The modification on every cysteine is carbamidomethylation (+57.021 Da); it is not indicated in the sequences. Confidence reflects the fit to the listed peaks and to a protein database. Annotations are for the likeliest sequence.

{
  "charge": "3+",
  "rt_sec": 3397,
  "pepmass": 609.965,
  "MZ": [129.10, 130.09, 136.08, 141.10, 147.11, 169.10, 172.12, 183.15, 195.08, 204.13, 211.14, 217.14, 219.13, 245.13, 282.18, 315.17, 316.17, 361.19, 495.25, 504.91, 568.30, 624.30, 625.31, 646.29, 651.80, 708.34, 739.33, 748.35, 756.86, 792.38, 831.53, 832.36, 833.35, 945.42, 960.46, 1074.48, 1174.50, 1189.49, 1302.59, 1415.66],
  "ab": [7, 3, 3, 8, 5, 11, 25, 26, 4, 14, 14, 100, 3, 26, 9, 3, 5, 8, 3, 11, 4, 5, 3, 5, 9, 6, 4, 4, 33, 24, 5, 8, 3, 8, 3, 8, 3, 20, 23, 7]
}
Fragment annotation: 147.11: y1; 204.13: y2; 495.25: y4; 646.29: y5; 832.36: y7; 945.42: y8; 1074.48: y9; 1189.49: y10; 1302.59: y11; 651.80: y11^2; 1415.66: y12; 708.34: y12^2; 756.86: y13^2; 504.91: y13^3; 792.38: y14^2; 245.13: b2; 316.17: b3; 129.10: y1-H2O; 130.09: y1-NH3; 315.17: y3-NH3; 748.35: y13-NH3^2; 217.14: a2; 141.10: AP-CO internal; 169.10: AP internal; 183.15: PI-CO internal; 211.14: PI internal; 282.18: IAP internal; 568.30: PILDE internal; 136.08: imm(Y)
Proposed peptide: MIAPILDEIADEYQGK plus a sodium ion in place of a proton (+21.982 Da), site not determined
Confidence: 0.90
Protein match: Thioredoxin 1 (trxA, P0AA27)
Residues: 38-53
Neutral mass: 1826.873 Da

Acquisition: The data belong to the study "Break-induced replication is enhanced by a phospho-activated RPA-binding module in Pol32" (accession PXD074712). Species listed for the study: Escherichia coli and Saccharomyces cerevisiae. Recorded for this sample: material: recombinant Trx-Pol32 RBM (aa 248-264) fusion protein expressed in E. coli; treatment: in vitro kinase reaction with TAP-tagged Cdc7. The proteins had been digested by trypsin. The spectra come from Orbitrap Exploris 480, and fragmentation was by HCD.